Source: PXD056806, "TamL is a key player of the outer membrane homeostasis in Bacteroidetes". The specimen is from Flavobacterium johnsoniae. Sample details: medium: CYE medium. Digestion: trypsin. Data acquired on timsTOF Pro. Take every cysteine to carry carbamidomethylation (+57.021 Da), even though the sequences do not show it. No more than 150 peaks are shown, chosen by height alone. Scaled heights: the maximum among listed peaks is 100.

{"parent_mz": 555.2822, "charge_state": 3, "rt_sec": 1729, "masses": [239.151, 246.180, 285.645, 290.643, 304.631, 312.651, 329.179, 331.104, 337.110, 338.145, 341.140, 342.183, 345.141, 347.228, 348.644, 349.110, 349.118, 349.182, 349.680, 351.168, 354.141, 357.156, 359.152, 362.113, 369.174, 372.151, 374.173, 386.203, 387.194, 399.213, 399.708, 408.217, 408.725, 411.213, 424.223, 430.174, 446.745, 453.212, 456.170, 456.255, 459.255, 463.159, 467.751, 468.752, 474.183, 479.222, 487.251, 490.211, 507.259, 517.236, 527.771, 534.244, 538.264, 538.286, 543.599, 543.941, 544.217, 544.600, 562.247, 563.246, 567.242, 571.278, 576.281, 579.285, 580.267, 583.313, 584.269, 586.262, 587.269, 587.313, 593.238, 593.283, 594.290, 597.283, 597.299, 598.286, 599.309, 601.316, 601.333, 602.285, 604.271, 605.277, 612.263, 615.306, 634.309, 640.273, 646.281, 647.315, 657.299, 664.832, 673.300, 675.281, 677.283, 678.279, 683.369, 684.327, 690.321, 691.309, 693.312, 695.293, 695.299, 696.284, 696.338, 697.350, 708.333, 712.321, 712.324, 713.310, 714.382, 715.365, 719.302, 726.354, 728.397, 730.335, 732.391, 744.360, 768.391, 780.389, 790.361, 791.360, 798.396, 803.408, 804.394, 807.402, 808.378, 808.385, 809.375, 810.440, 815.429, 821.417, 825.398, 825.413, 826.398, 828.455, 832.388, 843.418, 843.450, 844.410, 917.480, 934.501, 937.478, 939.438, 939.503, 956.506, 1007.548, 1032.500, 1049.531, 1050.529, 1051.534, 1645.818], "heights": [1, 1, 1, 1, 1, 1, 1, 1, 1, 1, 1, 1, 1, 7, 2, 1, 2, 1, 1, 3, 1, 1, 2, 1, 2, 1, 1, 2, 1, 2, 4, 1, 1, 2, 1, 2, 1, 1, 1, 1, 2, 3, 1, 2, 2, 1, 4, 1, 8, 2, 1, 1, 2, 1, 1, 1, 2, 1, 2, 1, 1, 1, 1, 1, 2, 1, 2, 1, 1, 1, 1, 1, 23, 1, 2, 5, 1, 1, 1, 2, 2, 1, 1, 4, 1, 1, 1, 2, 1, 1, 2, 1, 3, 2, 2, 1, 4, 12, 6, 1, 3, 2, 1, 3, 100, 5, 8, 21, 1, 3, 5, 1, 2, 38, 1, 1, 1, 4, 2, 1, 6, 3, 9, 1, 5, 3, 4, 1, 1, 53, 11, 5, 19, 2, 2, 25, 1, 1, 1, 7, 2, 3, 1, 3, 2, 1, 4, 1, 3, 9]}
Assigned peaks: {"239.151": "b2-H2O", "246.180": "y2", "331.104": "internal SCT-H2O", "345.141": "internal TQD", "347.228": "y3", "349.118": "internal SCT", "357.156": "b6-NH3 2+", "362.113": "internal NSC", "369.174": "b3-NH3", "386.203": "b3", "411.213": "y7 2+", "459.255": "a4", "463.159": "internal NSCT", "467.751": "y8 2+", "474.183": "internal ETQD", "487.251": "b4", "507.259": "y4", "576.281": "y5-H2O", "587.313": "a5", "594.290": "y5", "597.299": "b5-H2O", "598.286": "b5-NH3", "615.306": "b5", "690.321": "y6-H2O", "691.309": "y6-NH3", "708.333": "y6", "712.324": "b6-H2O", "713.310": "b6-NH3", "730.335": "b6", "768.391": "y13 2+", "803.408": "y7-H2O", "804.394": "y7-NH3", "815.429": "a7", "821.417": "y7", "825.413": "b7-H2O", "826.398": "b7-NH3", "843.418": "b7", "917.480": "y8-NH3", "934.501": "y8", "956.506": "b8", "1032.500": "y9-NH3", "1049.531": "y9", "1050.529": "y9 M+1"}
Putative peptide: QKETQDLLNSCTVK
Probability: 99%
Modified residues: only the fixed ones
Chemical formula: C68H118N20O26S
Calculated monoisotopic mass: 1662.8247 Da
Bonds covered: 11 of 13
Observed mass: 1662.825 Da
Order taken from the database: K2-E3, V13-K14